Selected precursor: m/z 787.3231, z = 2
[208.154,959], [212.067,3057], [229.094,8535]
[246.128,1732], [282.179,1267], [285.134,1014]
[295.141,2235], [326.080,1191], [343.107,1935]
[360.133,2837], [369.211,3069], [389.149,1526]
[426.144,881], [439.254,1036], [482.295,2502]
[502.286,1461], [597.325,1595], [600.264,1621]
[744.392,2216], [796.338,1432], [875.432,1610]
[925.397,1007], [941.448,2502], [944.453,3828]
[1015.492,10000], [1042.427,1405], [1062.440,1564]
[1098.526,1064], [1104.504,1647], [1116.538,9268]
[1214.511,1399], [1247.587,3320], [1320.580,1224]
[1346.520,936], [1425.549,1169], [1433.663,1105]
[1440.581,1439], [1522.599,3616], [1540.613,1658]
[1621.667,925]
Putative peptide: NNMTAS[Phospho]MFDLSMK[Label:2H(4)] [secure]
Molecular formula: C61H97[2H]4N16O24PS3; Share of listed intensity explained: 62%; Backbone bonds with an ion: 9 of 12; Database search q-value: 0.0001; Neutral mass: 1572.632 Da
What each peak is: b2-NH3 212.067, b2 229.094, y2 282.179, b3-NH3 343.107, b3 360.133, y3 369.211, y4 482.295, y5 597.325, y6 744.392, y7 875.432, y8-H3PO4 944.453, y9-H3PO4 1015.492, y8 1042.427, y10-H3PO4 1116.538, y10 1214.511, y11-H3PO4 1247.587

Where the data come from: Sample species: Homo sapiens. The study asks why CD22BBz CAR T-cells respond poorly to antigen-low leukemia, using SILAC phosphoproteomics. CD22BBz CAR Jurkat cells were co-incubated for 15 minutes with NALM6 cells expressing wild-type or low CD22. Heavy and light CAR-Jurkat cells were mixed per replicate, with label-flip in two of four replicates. The enzyme used for digestion was trypsin. Instrument for these spectra: Q Exactive HF-X. Processing: isotope clusters collapsed and converted to charge 1; other peaks left as measured.